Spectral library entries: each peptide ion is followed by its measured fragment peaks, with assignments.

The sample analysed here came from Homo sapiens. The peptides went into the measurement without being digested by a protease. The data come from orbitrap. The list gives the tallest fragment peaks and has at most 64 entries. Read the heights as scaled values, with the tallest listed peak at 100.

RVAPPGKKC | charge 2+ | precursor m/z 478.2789
70.066	18 [imm P]
72.081	4 [imm V]
84.082	28 [imm K-17]
86.097	1
101.071	1
101.108	1 [imm K]
110.071	5
112.087	2 [imm R-17]
129.102	100
136.076	1
147.113	1
157.108	4
182.081	1
209.124	1
211.155	1
212.638	4 [b4^2]
215.085	1
220.161	1
222.160	1
226.154	1
233.094	7 [y2-17]
250.122	38 [y2]
256.178	1 [b2]
257.198	2 [internal KK]
283.177	4 [internal PGK]
299.221	3 [a3]
310.188	2 [b3-17]
327.214	20 [b3]
344.719	2 [b7-18^2]
378.219	3 [y3]
380.229	11 [internal PPGK]
384.827	4
400.252	1
424.269	5 [b4]
441.833	1
459.815	3
469.275	7 [p-18^2]
469.766	9 [p-17^2]
470.250	3
495.835	19
508.328	2 [internal PPGKK]
550.347	6 [a6]
578.340	39 [b6]
595.369	22
629.345	5 [y6]
634.337	1
689.410	14 [b7-17]
706.434	95 [b7]
721.383	1
755.373	1
816.519	17 [b8-18]
834.532	37 [b8]
852.545	9
897.451	2
ID confidence: 99%